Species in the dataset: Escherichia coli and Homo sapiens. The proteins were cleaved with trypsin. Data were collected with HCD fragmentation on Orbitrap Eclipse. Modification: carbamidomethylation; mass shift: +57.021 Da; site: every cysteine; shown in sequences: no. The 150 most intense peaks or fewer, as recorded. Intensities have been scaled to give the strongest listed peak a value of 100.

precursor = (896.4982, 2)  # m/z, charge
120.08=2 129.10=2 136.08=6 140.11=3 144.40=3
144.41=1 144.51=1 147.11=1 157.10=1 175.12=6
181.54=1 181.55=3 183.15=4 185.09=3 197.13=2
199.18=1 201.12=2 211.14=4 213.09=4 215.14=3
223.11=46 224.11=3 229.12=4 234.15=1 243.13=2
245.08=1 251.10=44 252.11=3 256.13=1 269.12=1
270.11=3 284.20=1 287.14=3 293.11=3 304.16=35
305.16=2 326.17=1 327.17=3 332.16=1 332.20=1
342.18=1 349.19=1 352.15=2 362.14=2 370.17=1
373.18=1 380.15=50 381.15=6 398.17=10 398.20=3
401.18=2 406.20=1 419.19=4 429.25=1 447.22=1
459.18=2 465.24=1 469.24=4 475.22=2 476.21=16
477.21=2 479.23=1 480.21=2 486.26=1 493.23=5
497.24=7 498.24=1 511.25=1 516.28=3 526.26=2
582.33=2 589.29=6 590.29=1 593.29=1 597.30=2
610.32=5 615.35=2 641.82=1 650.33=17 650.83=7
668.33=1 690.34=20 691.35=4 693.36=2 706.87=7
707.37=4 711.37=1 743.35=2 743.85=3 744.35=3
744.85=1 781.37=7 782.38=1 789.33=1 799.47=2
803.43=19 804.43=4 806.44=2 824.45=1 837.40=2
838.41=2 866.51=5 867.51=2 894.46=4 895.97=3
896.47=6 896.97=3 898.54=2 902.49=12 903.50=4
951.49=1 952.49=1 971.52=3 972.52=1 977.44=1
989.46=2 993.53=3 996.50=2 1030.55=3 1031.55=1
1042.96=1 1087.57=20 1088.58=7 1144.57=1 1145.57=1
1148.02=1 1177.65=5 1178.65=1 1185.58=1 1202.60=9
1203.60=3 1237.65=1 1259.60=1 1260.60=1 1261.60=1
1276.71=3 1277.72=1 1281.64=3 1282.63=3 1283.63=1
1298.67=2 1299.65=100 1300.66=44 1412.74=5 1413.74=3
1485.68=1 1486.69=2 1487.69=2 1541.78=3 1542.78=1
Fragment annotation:
y7: 781.37
Imm-Y: 136.08
y10: 1177.65
y8: 894.46
b4: 516.28
y11: 1276.71
b2: 185.09
y9: 993.53
b5: 615.35
Imm-F: 120.08
b7: 898.54
y1-H2O: 129.10
b6: 799.47
y10 isotope: 1178.65
y7 isotope: 782.38
y1: 147.11
y11 isotope: 1277.72
a2: 157.10
b3: 332.16
y2: 234.15
ID: SPFK(prop)VK(prop)VLPTYDASK
Chance of being right: 40%
Other possibilities: something unlisted (confidence 60%)